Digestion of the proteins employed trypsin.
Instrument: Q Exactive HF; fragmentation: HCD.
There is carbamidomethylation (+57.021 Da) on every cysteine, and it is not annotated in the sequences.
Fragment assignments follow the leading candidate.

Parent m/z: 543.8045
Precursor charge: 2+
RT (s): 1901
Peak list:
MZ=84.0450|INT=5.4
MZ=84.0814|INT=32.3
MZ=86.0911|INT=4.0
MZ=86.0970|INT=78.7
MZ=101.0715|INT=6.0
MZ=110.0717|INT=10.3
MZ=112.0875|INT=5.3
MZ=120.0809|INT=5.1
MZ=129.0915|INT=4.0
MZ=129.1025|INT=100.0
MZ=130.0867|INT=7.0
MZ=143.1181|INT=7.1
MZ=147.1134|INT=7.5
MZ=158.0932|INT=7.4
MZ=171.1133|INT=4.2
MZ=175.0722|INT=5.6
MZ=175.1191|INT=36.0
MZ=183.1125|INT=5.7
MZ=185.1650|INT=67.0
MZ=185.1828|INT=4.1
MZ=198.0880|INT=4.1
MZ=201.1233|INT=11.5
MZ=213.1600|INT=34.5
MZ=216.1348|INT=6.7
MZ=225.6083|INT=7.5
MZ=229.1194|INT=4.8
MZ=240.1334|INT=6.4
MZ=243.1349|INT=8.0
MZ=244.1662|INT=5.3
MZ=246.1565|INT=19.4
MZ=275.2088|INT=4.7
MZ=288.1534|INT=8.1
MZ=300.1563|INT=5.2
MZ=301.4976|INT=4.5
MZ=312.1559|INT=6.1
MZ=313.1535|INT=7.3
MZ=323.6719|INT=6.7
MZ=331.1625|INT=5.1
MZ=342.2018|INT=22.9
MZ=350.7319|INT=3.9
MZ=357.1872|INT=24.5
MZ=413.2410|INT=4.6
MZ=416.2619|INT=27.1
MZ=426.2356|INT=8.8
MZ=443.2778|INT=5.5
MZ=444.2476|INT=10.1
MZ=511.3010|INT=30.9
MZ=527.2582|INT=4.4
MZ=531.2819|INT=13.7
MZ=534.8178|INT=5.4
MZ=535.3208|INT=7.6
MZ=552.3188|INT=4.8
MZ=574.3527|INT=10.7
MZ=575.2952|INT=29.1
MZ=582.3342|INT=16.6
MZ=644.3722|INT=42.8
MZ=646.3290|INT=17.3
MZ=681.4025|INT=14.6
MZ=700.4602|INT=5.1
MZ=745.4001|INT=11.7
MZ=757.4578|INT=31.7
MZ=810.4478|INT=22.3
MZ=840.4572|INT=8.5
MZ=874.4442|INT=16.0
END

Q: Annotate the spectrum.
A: y1 +R (175.1191), y5 (575.2952), y5(2+) (288.1534), y6 +A (646.3290), y6(2+) (323.6719), y7 +V (745.4001), y8 +E (874.4442), b2 +VI (213.1600), b3 +E (342.2018), y1-17 (158.0932), y5-64 (511.3010), y6-64 (582.3342), y7-64 (681.4025), y8-64 (810.4478), a2 (185.1650), int. EVA (300.1563), int. IEVA (413.2410), E-18 immonium (84.0450), L/I immonium (86.0970), R-17 immonium (112.0875)

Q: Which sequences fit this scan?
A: VIEVAPGM[Oxidation]VR, 0.95

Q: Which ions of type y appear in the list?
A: y1, y5, y6, y7 and y8.

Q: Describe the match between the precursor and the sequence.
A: Compared with the calculated m/z (543.8024), the error amounts to +3.8 ppm.

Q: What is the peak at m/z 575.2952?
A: Ion: y5. m/z: 575.2952. Corresponds to the last 5 residues (PGMVR), charge 1+.